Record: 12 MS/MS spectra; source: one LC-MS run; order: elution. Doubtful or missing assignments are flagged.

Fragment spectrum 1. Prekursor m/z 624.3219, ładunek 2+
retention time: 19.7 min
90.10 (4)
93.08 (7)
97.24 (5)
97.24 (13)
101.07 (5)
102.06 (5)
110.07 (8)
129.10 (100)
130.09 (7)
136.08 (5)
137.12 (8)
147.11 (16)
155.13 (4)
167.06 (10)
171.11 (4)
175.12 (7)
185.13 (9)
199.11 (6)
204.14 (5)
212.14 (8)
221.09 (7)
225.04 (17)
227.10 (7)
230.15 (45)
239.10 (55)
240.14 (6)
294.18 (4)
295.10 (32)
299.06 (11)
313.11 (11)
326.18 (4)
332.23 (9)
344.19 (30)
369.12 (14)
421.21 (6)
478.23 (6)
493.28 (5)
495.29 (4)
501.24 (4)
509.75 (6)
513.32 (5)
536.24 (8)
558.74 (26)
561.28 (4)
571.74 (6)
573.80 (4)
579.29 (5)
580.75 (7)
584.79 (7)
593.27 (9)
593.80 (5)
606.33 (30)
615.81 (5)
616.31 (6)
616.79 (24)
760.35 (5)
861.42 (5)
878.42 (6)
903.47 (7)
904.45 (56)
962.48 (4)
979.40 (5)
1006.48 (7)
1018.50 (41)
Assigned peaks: 147.11 is y1 +K, 294.18 is y2 +F, 493.28 is y4 +AQ, 904.45 is y8, 1018.50 is y9 +N, 509.75 is y9++, 573.80 is y10++ +K, 230.15 is b2 +TK, 344.19 is b3 +N, 129.10 is y1-H2O, 130.09 is y1-NH3, 501.24 is y9-NH3++, 212.14 is b2-H2O, 326.18 is b3-H2O, 615.81 is prec-NH3++, 101.07 is imm. Q, 616.31 is prec-NH3++ isotope
First choice: TKNPNQ[+0.9840]AAQFK
Est. probability: 55%
Other candidates: TKNPN[+0.9840]QAAQFK, probability 40%
Positional isomers that this scan does not fully resolve.

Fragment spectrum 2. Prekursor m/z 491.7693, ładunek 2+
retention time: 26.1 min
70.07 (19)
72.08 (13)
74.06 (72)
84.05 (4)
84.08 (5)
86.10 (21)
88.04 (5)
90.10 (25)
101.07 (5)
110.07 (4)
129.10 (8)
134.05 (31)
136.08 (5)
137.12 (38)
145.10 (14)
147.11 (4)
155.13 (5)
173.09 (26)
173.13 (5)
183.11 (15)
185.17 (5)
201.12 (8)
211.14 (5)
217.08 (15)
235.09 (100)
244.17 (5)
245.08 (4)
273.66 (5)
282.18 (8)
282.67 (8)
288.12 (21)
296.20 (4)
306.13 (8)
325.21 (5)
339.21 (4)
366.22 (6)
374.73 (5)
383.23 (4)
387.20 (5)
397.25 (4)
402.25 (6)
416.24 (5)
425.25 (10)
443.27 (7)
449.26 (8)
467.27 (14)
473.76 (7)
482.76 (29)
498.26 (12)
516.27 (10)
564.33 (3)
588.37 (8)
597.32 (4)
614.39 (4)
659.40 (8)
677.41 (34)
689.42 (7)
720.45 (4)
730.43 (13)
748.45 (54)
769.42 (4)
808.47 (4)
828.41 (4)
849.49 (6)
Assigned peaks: 134.05 is y1 +D, 235.09 is y2 +T, 306.13 is y3 +A, 516.27 is y5 +PL, 366.22 is b4, 467.27 is b5 +T, 564.33 is b6 +P, 282.67 is b6++, 677.41 is b7 +L, 339.21 is b7++, 748.45 is b8 +A, 374.73 is b8++, 849.49 is b9 +T, 425.25 is b9++, 217.08 is y2-H2O, 288.12 is y3-H2O, 498.26 is y5-H2O, 828.41 is y9-H2O, 449.26 is b5-H2O, 273.66 is b6-H2O++, 659.40 is b7-H2O, 730.43 is b8-H2O, 416.24 is b9-H2O++, 720.45 is a8, 482.76 is prec-H2O++, 145.10 is internal-AT-CO, 173.09 is internal-AT, 211.14 is internal-PL, 282.18 is internal-PLA, 383.23 is internal-ATPL, 70.07 is imm. P, 74.06 is imm. T, 86.10 is imm. L/I, 88.04 is imm. D
First choice: K[+8.0142]TGATPLATD
Est. probability: 99%
Bonds covered: 6 of 9

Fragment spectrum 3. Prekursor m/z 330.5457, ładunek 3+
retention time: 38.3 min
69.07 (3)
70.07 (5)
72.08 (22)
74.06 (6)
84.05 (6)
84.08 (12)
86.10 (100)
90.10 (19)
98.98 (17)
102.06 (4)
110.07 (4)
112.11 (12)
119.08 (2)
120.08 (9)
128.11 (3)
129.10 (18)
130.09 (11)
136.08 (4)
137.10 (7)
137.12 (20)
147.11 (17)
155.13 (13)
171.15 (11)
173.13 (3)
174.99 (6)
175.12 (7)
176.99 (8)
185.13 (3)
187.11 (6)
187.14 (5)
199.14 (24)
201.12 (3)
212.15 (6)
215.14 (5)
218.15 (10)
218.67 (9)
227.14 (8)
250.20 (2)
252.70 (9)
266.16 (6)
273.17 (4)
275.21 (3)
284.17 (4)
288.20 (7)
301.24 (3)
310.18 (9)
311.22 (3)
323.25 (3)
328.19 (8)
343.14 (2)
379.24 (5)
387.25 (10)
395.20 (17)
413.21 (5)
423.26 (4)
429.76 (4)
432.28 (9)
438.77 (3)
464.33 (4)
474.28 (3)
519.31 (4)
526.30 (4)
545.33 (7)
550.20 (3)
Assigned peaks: 155.13 is y1 +K[+8.0142], 284.17 is y2 +E, 413.21 is y3 +E, 526.30 is y4 +L, 438.77 is y7++ +K[+8.0142]TL, 250.20 is b2 +LK[+8.0142], 464.33 is b4 +TL, 137.12 is y1-H2O, 266.16 is y2-H2O, 395.20 is y3-H2O, 429.76 is y7-H2O++, 323.25 is a3, 74.06 is imm. T, 84.05 is imm. E-H2O, 86.10 is imm. L/I, 102.06 is imm. E
First choice: LK[+8.0142]TLLEEK[+8.0142]
Est. probability: 85%
Bonds covered: 6 of 7

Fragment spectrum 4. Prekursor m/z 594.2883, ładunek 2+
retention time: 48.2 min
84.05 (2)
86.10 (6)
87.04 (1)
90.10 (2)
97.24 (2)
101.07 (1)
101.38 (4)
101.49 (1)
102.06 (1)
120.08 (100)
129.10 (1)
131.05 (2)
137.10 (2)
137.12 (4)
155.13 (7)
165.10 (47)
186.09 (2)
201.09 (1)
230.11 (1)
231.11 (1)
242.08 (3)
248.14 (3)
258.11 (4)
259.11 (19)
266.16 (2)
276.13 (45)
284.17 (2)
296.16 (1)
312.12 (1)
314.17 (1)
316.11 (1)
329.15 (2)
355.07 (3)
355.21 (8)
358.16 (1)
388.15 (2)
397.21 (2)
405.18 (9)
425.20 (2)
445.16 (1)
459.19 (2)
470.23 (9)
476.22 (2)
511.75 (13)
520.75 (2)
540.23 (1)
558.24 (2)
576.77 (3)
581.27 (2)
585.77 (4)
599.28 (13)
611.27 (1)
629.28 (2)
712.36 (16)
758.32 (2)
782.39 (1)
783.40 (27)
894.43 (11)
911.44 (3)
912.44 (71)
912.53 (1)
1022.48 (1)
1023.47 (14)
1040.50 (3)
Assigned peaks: 155.13 is y1 +K[+8.0142], 284.17 is y2 +E, 355.21 is y3 +A, 470.23 is y4 +D, 599.28 is y5 +E, 712.36 is y6 +L, 783.40 is y7 +A, 912.44 is y8 +E, 1040.50 is y9 +Q, 520.75 is y9++, 276.13 is b2 +FQ, 405.18 is b3 +E, 476.22 is b4 +A, 137.12 is y1-H2O, 266.16 is y2-H2O, 581.27 is y5-H2O, 894.43 is y8-H2O, 1023.47 is y9-NH3, 511.75 is y9-H2O++, 259.11 is b2-NH3, 388.15 is b3-NH3, 459.19 is b4-NH3, 248.14 is a2, 585.77 is prec-NH3++, 201.09 is internal-EA, 230.11 is internal-QE-CO, 258.11 is internal-QE, 296.16 is internal-EAL-H2O, 314.17 is internal-EAL, 316.11 is internal-EDA, 329.15 is internal-QEA, 358.16 is internal-LED, 445.16 is internal-EDAE, 84.05 is imm. E-H2O, 86.10 is imm. L/I, 101.07 is imm. Q, 102.06 is imm. E, 120.08 is imm. F
First choice: FQEALEDAEK[+8.0142]
Est. probability: 99%
Bonds covered: 9 of 9

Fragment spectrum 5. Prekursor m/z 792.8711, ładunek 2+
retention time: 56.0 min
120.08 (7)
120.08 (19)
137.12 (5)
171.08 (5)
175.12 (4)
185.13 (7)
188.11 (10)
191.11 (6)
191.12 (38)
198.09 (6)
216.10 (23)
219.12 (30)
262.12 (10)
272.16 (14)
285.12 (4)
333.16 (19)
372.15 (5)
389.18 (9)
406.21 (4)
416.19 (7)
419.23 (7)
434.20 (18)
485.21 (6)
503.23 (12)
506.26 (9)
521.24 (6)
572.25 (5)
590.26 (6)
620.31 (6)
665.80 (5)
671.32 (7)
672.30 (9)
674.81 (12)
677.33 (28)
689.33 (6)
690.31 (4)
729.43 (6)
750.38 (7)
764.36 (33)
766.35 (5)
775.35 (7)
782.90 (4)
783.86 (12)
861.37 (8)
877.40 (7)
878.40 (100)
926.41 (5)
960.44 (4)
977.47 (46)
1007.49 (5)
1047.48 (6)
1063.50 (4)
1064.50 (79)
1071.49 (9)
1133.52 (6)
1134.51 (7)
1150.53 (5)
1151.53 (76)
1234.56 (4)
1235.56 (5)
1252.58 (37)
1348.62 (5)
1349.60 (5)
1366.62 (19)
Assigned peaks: 185.13 is y1 +R[+10.0083], 272.16 is y2 +S, 419.23 is y3 +F, 506.26 is y4 +S, 620.31 is y5 +N, 677.33 is y6 +G, 764.36 is y7 +S, 878.40 is y8 +N, 977.47 is y9 +V, 1064.50 is y10 +S, 1151.53 is y11 +S, 1252.58 is y12 +T, 1366.62 is y13 +N, 219.12 is b2 +AF, 333.16 is b3 +N, 434.20 is b4 +T, 521.24 is b5 +S, 861.37 is y8-NH3, 960.44 is y9-NH3, 1047.48 is y10-NH3, 1133.52 is y11-H2O, 1134.51 is y11-NH3, 1234.56 is y12-H2O, 1235.56 is y12-NH3, 1348.62 is y13-H2O, 1349.60 is y13-NH3, 674.81 is y13-H2O++, 416.19 is b4-H2O, 503.23 is b5-H2O, 590.26 is b6-H2O, 689.33 is b7-H2O, 690.31 is b7-NH3, 191.12 is a2, 406.21 is a4, 783.86 is prec-H2O++, 120.08 is imm. F
First choice: AFNTSSVNSGNSFSR[+10.0083]
Est. probability: 99%
Bonds covered: 13 of 14

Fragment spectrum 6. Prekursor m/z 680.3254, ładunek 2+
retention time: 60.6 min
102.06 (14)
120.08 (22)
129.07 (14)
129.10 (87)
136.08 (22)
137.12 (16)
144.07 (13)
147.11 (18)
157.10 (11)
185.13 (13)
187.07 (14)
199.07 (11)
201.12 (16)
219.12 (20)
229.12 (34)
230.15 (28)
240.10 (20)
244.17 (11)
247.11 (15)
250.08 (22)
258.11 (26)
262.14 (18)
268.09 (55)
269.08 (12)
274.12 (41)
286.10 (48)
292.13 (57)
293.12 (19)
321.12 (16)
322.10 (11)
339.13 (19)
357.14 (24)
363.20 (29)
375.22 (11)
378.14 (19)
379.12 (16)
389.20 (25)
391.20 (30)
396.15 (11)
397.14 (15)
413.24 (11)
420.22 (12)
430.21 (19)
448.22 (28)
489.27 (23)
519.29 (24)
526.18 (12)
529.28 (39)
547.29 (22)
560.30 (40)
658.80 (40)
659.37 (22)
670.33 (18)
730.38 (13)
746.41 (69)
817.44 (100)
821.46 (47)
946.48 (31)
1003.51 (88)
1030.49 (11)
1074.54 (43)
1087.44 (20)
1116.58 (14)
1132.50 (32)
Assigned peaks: 147.11 is y1 +K, 262.14 is y2 +D, 375.22 is y3 +L, 489.27 is y4 +N, 560.30 is y5 +A, 659.37 is y6 +V, 746.41 is y7 +S, 817.44 is y8 +A, 946.48 is y9 +E, 1003.51 is y10 +G, 1074.54 is y11 +A, 286.10 is b2 +[+42.0106]-EN, 357.14 is b3 +A, 129.10 is y1-H2O, 268.09 is b2-H2O, 269.08 is b2-NH3, 339.13 is b3-H2O, 396.15 is b4-H2O, 397.14 is b4-NH3, 526.18 is b5-NH3, 144.07 is a1, 258.11 is a2, 129.07 is internal-AG, 187.07 is internal-GE, 201.12 is internal-LD-CO, 229.12 is internal-LD, 102.06 is imm. E
First choice: [+42.0106]-ENAGEASVANLDK
Est. probability: 45%

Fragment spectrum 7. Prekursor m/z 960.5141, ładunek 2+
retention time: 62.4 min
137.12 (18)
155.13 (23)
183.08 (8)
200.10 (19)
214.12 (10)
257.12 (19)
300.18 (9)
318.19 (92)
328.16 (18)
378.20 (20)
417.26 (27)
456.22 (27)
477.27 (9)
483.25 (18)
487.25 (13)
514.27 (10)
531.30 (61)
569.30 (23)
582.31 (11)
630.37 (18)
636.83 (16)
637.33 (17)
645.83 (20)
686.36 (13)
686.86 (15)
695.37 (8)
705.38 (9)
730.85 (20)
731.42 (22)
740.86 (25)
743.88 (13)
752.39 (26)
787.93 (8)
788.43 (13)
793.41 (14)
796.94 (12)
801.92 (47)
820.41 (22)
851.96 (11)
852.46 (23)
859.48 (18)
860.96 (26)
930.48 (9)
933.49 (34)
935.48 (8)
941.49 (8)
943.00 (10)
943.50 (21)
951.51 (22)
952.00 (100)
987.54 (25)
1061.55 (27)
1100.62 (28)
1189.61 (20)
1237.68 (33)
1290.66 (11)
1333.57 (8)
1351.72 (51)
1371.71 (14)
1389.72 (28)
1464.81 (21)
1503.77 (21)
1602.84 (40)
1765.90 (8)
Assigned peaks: 155.13 is y1 +K[+8.0142], 318.19 is y2 +Y, 417.26 is y3 +V, 531.30 is y4 +N, 630.37 is y5 +V, 731.42 is y6 +T, 859.48 is y7 +Q, 987.54 is y8 +Q, 1100.62 is y9 +L, 1237.68 is y10 +H, 1351.72 is y11 +N, 1464.81 is y12 +I, 796.94 is y13++ +Q, 860.96 is y14++ +Q, 200.10 is b2 +AQ, 328.16 is b3 +Q, 456.22 is b4 +Q, 569.30 is b5 +I, 820.41 is b7 +NH, 933.49 is b8 +L, 1061.55 is b9 +Q, 1189.61 is b10 +Q, 1290.66 is b11 +T, 645.83 is b11++, 1389.72 is b12 +V, 695.37 is b12++, 1503.77 is b13 +N, 752.39 is b13++, 1602.84 is b14 +V, 801.92 is b14++, 1765.90 is b15 +Y, 137.12 is y1-H2O, 300.18 is y2-H2O, 514.27 is y4-NH3, 787.93 is y13-H2O++, 788.43 is y13-NH3++, 851.96 is y14-H2O++, 852.46 is y14-NH3++, 183.08 is b2-NH3, 636.83 is b11-H2O++, 1371.71 is b12-H2O, 686.36 is b12-H2O++, 686.86 is b12-NH3++, 743.88 is b13-NH3++, 793.41 is b14-NH3++, 951.51 is prec-H2O++, 952.00 is prec-NH3++, 214.12 is internal-VN, 257.12 is internal-QQ, 637.33 is b11-H2O++ isotope
First choice: AQQQINHLQQTVNVYK[+8.0142]
Est. probability: 99%
Bonds covered: 14 of 15

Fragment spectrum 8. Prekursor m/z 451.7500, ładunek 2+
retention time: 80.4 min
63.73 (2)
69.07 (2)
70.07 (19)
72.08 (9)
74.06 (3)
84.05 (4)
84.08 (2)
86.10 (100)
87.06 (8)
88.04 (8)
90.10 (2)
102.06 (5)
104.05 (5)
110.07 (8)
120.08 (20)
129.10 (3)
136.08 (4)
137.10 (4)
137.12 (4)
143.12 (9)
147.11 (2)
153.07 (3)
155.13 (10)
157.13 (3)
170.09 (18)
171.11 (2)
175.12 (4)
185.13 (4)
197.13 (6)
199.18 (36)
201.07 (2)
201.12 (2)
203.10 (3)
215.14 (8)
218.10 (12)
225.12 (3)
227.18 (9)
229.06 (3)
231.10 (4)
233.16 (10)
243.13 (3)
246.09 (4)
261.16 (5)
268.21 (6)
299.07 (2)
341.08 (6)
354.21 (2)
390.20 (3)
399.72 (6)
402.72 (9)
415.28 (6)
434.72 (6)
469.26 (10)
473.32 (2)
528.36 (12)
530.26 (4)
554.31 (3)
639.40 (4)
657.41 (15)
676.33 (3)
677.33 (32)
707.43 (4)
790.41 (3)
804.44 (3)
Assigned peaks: 155.13 is y1 +K[+8.0142], 268.21 is y2 +I, 415.28 is y3 +F, 528.36 is y4 +I, 657.41 is y5 +E, 246.09 is b2 +NM, 137.12 is y1-H2O, 639.40 is y5-H2O, 229.06 is b2-NH3, 87.06 is a1, 218.10 is a2, 390.20 is internal-EIF, 84.05 is imm. E-H2O, 86.10 is imm. L/I, 102.06 is imm. E, 104.05 is imm. M, 120.08 is imm. F
First choice: NMEIFIK[+8.0142]
Est. probability: 85%
Bonds covered: 5 of 6

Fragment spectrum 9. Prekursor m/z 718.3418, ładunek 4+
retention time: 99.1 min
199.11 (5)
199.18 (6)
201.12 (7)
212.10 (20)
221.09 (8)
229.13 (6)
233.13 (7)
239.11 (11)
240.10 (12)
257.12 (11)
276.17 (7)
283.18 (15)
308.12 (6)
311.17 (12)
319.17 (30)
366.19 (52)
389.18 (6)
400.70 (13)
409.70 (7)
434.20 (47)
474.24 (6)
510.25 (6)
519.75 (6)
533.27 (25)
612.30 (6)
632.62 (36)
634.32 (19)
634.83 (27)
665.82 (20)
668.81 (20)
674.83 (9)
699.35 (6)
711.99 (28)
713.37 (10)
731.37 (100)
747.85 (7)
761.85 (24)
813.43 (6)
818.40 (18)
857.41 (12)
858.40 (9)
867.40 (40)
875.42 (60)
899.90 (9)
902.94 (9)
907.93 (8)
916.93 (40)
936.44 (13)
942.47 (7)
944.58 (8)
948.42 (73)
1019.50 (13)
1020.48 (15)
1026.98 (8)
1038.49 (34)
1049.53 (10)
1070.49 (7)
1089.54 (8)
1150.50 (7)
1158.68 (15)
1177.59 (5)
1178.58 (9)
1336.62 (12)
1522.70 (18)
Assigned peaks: 319.17 is y3 +GSR, 434.20 is y4 +N[+0.9840], 533.27 is y5 +V, 634.32 is y6 +T, 731.37 is y7 +P, 366.19 is y7++, 818.40 is y8 +S, 409.70 is y8++, 875.42 is y9 +G, 1038.49 is y10 +Y, 519.75 is y10++, 674.83 is y14++, 1019.50 is b8, 510.25 is b8++, 1336.62 is b11 +TTD, 668.81 is b11++, 1522.70 is b12 +W, 761.85 is b12++, 867.40 is b15++ +PGG, 916.93 is b16++ +V, 1026.98 is b18++ +YG, 1070.49 is b19++ +S, 400.70 is y8-H2O++, 857.41 is y9-H2O, 858.40 is y9-NH3, 1020.48 is y10-H2O, 665.82 is y14-H2O++, 389.18 is b3-H2O, 907.93 is b16-H2O++, 199.11 is internal-PT, 201.12 is internal-TV, 212.10 is internal-PGG, 221.09 is internal-YG, 308.12 is internal-YGS, 311.17 is internal-PGGV, 474.24 is internal-PGGVY
First choice: YKDHQFTVTTDWPGGVYGSPTVN[+0.9840]GSR
Est. probability: 90%
Bonds covered: 12 of 25

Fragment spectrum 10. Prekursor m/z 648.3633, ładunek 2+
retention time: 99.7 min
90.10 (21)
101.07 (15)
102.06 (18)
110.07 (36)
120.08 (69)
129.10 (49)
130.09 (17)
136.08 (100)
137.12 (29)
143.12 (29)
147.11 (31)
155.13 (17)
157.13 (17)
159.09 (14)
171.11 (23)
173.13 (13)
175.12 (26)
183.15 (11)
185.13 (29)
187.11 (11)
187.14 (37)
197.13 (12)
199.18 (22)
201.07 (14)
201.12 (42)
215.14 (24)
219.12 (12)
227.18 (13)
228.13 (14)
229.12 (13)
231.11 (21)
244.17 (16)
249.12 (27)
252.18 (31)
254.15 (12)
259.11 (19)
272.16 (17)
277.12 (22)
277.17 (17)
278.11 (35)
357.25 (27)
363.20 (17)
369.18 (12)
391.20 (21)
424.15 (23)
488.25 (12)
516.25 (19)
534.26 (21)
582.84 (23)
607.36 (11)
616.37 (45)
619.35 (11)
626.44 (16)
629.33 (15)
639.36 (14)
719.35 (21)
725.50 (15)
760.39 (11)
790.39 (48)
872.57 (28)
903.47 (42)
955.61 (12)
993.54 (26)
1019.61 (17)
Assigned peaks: 147.11 is y1 +K, 357.25 is y3 +PI, 626.44 is y5 +LR, 725.50 is y6 +V, 872.57 is y7 +F, 1019.61 is y8 +M[+15.9949], 277.12 is b2 +[+42.0106]-AY, 424.15 is b3 +M[+15.9949], 129.10 is y1-H2O, 130.09 is y1-NH3, 955.61 is y8-CH4SO, 259.11 is b2-H2O, 249.12 is a2, 616.37 is prec-CH4SO++, 639.36 is prec-H2O++, 120.08 is imm. F, 136.08 is imm. Y
First choice: [+42.0106]-AYM[+15.9949]FVLRPIK
Est. probability: 85%
Bonds covered: 6 of 9

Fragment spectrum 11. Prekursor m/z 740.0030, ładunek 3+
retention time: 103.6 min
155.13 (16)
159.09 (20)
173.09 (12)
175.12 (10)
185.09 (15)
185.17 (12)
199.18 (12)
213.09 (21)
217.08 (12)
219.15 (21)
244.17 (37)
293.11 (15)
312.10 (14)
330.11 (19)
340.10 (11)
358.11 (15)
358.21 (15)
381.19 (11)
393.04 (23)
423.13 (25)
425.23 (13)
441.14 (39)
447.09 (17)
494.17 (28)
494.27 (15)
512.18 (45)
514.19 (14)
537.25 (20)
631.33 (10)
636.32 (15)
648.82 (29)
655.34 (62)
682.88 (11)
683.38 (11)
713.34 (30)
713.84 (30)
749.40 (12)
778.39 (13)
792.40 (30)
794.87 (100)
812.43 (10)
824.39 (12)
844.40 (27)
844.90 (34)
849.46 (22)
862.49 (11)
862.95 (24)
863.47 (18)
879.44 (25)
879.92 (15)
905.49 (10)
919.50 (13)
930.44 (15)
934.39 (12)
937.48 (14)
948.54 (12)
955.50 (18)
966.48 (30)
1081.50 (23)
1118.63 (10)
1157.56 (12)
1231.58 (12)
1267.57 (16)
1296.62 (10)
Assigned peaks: 244.17 is y2 +PK, 358.21 is y3 +N, 655.34 is y6 +PEA, 792.40 is y7 +H, 905.49 is y8 +L, 1296.62 is y11 +FDE, 648.82 is y11++, 713.34 is y12++ +E, 794.87 is y13++ +Y, 844.40 is y14++ +V, 879.92 is y15++ +A, 930.44 is y16++ +T, 358.11 is b2 +EC[+125.0477], 340.10 is b2-H2O, 441.14 is b3-H2O, 512.18 is b4-H2O, 330.11 is a2, 713.84 is y12++ isotope, 844.90 is y14++ isotope
First choice: EC[+125.0477]TAVYEFDELHPEANPK picked at isotope +1
Est. probability: 99%
Bonds covered: 11 of 17

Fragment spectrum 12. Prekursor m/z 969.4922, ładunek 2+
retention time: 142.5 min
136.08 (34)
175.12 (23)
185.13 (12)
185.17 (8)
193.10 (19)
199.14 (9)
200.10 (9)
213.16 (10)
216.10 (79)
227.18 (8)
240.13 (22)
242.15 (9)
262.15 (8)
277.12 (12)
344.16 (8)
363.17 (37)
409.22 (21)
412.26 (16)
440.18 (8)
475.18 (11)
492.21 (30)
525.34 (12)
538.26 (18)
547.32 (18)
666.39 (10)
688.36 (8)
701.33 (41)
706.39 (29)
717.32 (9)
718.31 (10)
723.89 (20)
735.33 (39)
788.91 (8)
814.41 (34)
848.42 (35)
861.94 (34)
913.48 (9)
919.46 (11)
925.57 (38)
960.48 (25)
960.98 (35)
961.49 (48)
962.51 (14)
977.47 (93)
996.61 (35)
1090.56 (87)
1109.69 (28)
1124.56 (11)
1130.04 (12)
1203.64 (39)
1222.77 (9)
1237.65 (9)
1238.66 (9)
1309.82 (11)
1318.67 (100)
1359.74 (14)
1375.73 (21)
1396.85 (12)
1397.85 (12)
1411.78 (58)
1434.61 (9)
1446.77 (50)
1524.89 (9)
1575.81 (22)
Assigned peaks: 175.12 is y1 +R, 262.15 is y2 +S, 409.22 is y3 +F, 538.26 is y4 +Q[+0.9840], 701.33 is y5 +Y, 814.41 is y6 +L, 977.47 is y7 +Y, 1090.56 is y8 +I, 1203.64 is y9 +I, 1318.67 is y10 +D, 1446.77 is y11 +K, 723.89 is y11++, 1575.81 is y12 +E, 861.94 is y13++ +F, 216.10 is b2 +TN, 363.17 is b3 +F, 492.21 is b4 +E, 735.33 is b6 +KD, 848.42 is b7 +I, 961.49 is b8 +I, 1124.56 is b9 +Y, 1237.65 is b10 +L, 475.18 is b4-NH3, 717.32 is b6-H2O, 718.31 is b6-NH3, 960.48 is prec-H2O++, 960.98 is prec-NH3++, 227.18 is internal-II, 277.12 is internal-FE, 136.08 is imm. Y, 1238.66 is b10 isotope
First choice: TNFEKDIIYLYQ[+0.9840]FSR
Est. probability: 99%
Bonds covered: 13 of 14

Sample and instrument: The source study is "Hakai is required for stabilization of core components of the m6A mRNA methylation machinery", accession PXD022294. Sample organism: Drosophila melanogaster. Experimental condition: strain: S2R+; material: cells; silac mix: Hakai knockdown (heavy) vs lacZ control knockdown (light), forward. Proteins were digested with trypsin. Spectra were recorded on Q Exactive Plus using HCD fragmentation.